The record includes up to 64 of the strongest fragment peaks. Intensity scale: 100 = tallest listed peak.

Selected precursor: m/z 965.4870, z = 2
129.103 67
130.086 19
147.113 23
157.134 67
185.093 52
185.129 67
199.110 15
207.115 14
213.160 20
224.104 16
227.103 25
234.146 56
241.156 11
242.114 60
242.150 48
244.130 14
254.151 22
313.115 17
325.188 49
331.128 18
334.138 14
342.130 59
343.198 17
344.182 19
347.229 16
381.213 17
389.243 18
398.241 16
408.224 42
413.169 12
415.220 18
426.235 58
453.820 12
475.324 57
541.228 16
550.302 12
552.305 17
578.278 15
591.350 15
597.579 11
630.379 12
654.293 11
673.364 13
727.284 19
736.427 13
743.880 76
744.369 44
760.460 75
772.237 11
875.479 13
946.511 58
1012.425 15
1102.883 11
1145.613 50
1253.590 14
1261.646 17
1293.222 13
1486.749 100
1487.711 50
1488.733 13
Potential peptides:
#1 ALGTTPEDAQADGLDKLSK (prob. 99%)
Modified residues: none
Calculated mass: 1928.9691 Da
Error: -5.0 ppm
Matched intensity: 60%
Observed mass: 1928.959 Da
Order not fixed by the main ion series: A1-L2, P6-D8, A9-Q10, G13-D15
Fragment matches:
129.103: y1-H2O
130.086: y1-NH3
147.113: y1
157.134: a2
185.129: b2
199.110: TP internal
227.103: PE internal
234.146: y2
242.150: b3
244.130: DK internal
325.188: b4-H2O
342.130: PED internal
343.198: b4
347.229: y3
413.169: PEDA internal
426.235: b5-H2O
475.324: y4
541.228: PEDAQ internal
743.880: y14^2
760.460: y7
875.479: y8
946.511: y9
1145.613: y11
1486.749: y14

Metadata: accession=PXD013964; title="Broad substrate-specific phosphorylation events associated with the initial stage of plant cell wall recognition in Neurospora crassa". The sample was taken from Neurospora crassa. Sample details: strain: FGSC 2489; genotype: wild type; medium: Vogel's salts, pre-grown on 2% sucrose; treatment: cellobiose; dose: 0.5%; time: 2 minute. The proteins had been digested by trypsin. The instrument used was Q Exactive.